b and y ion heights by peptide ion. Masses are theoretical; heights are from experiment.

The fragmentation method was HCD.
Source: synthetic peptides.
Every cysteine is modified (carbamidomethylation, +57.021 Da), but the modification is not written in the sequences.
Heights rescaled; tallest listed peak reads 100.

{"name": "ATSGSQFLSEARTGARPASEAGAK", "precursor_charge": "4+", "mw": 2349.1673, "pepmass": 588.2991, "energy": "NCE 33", "m_z": [147.113,173.092,218.150,275.171,346.208,448.244,491.259,520.269,557.964,558.294,562.283,606.987,633.320,649.673,671.863,678.684,697.691,726.701,730.373,735.361,760.384,779.900,836.442,879.421,909.977,938.469,974.006,1002.990,1017.522,1046.032], "int": [19,17,6,6,10,7,2,12,22,15,7,38,2,19,7,24,58,100,6,3,12,9,10,2,15,2,5,7,6,3], "assignment": ["y_1+","b_2+","y_2+","y_3+","y_4+","y_14+++","y_15+++","y_16+++","y_17+++","y_12++","y_6+","y_18+++","y_7+","y_19+++","y_14++","y_20+++","y_21+++","y_22+++","y_8+","b_23+++","y_23+++","y_16++","y_17++","b_9+","y_18++","b_19++","y_19++","b_20++","y_20++","y_21++"]}

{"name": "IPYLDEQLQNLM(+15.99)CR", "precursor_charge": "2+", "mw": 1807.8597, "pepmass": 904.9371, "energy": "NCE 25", "m_z": [175.119,211.144,335.150,374.207,482.185,487.292,595.269,602.318,709.312,718.337,731.361,799.869,837.371,848.395,859.420,950.455,972.504,1078.513,1100.562,1207.556,1214.605,1322.583,1327.689,1435.667,1598.730], "int": [5,15,10,27,15,10,7,15,24,5,10,7,32,100,17,22,10,15,10,15,5,29,5,17,15], "assignment": ["y_1+","b_2+","y_2+","b_3+","y_3+","b_4+","y_4+","b_5+","y_5+","y_11++","b_6+","y_12++","y_6+","y_13++","b_7+","y_7+","b_8+","y_8+","b_9+","y_9+","b_10+","y_10+","b_11+","y_11+","y_12+"]}

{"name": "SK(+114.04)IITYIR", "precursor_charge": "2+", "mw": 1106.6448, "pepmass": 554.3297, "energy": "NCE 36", "m_z": [175.119,288.203,330.177,443.261,451.266,510.814,552.314,665.398,778.482], "int": [14,4,13,13,9,1,34,74,100], "assignment": ["y_1+","y_2+","b_2+","b_3+","y_3+","y_7++","y_4+","y_5+","y_6+"]}

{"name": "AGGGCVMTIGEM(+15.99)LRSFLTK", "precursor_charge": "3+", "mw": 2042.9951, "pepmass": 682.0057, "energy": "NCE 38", "m_z": [129.066,147.113,186.087,243.109,248.160,361.245,403.139,502.208,508.313,570.808,595.345,599.318,655.860,706.384,751.446,771.905,821.439,864.530,901.454,1011.566,1140.608,1197.630,1310.714,1411.761], "int": [46,66,31,29,100,17,20,10,4,3,9,27,28,42,15,45,13,14,3,12,9,44,11,11], "assignment": ["b_2+","y_1+","b_3+","b_4+","y_2+","y_3+","b_5+","b_6+","y_4+","y_9++","y_5+","y_10++","y_11++","y_12++","y_6+","y_13++","y_14++","y_7+","y_15++","y_8+","y_9+","y_10+","y_11+","y_12+"]}

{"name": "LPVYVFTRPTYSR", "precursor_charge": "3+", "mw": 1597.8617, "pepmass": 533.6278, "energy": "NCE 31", "m_z": [175.119,211.144,310.213,514.270,563.804,623.315,645.336,694.870,743.396], "int": [2,8,2,13,22,4,100,59,39], "assignment": ["y_1+","b_2+","b_3+","y_8++","y_9++","y_5+","y_10++","y_11++","y_12++"]}

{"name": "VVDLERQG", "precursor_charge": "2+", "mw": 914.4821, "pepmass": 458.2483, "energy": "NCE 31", "m_z": [199.144,314.171,360.199,489.242,602.326,717.353,816.421], "int": [12,5,8,9,24,100,18], "assignment": ["b_2+","b_3+","y_3+","y_4+","y_5+","y_6+","y_7+"]}

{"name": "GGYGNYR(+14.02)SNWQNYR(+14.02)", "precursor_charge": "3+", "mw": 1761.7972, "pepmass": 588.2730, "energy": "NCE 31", "m_z": [115.050,189.135,278.114,335.135,352.198,390.693,466.241,576.289,594.299,657.821,714.842,743.353,780.379,824.884,869.390,894.422,981.454,983.433], "int": [2,4,3,2,2,1,11,6,11,16,22,100,5,14,2,1,3,3], "assignment": ["b_2+","y_1+","b_3+","b_4+","y_2+","y_5++","y_3+","y_8++","y_4+","y_9++","y_10++","y_11++","y_5+","y_12++","b_8+","y_6+","y_7+","b_9+"]}